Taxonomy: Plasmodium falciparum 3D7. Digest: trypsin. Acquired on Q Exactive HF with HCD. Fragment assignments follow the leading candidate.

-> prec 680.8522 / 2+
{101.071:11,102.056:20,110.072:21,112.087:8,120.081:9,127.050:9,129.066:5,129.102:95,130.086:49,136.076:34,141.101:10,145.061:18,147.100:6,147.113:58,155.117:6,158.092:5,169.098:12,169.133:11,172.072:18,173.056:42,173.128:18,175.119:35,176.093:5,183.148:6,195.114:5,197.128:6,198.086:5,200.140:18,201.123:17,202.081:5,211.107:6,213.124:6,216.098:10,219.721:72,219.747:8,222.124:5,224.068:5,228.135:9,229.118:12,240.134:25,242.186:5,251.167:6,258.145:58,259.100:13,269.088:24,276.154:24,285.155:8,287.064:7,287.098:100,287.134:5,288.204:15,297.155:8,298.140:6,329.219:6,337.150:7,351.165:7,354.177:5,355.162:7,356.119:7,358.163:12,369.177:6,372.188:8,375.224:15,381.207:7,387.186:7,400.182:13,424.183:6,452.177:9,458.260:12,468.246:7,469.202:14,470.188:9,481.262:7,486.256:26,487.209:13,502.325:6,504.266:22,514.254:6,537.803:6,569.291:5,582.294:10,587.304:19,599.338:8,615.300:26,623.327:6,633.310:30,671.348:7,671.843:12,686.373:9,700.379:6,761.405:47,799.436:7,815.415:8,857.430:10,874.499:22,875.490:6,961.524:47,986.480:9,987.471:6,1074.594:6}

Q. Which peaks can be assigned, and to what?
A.
287.098	b(3)
129.102	y(1)-18
258.145	y(2)-18
147.113	y(1)
130.086	y(1)-17
961.524	y(8)
761.405	y(6)
173.056	b(2)
633.310	y(5)
486.256	y(4)-18
615.300	y(5)-18
276.154	y(2)
269.088	b(3)-18
504.266	y(4)
874.499	y(7)
102.056	Imm-E
145.061	a(2)
173.128	int. LS-28
200.140	int. NL-28
172.072	int. GN
201.123	int. LS
375.224	y(3)
469.202	b(5)-18
487.209	b(5)
400.182	b(4)
259.100	a(3)
458.260	int. SIKE
671.843	p-18^2+
358.163	int. EEV
229.118	int. EV
857.430	b(8)
582.294	b(6)-18
228.135	int. NL
470.188	b(5)-17
986.480	b(9)
372.188	a(4)
285.155	int. GNL
481.262	y(8)^2+
381.207	y(6)^2+
387.186	int. KEE
537.803	y(9)^2+
1074.594	y(9)
623.327	y(11)^2+
369.177	int. KEE-18
211.107	int. EV-18
329.219	int. SIK
242.186	int. IK

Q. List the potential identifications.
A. DGNLSIKEEVEK
Conf.: 0.99
Other possibilities: none close

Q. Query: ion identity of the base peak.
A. The peak at m/z 287.098 is b(3): the first 3 residues (DGN), charge 1+.

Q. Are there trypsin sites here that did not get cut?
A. Yes, 1; the enzyme did not cut after K7.